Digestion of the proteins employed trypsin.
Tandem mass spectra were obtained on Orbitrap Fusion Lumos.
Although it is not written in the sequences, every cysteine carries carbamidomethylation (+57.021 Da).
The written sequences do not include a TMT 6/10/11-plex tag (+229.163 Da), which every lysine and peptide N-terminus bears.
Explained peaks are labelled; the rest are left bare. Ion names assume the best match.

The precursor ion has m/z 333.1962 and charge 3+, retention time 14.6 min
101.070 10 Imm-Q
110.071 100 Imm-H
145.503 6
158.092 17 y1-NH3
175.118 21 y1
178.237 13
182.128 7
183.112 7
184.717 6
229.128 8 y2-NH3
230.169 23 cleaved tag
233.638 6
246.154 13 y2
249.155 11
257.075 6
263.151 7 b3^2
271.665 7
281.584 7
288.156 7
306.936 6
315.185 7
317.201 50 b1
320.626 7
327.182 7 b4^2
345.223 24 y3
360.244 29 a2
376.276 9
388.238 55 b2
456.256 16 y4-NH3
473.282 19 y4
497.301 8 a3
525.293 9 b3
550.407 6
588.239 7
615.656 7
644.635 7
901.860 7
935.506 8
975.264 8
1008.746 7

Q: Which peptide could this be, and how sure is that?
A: SAHQVAR
Estimated confidence: 0.99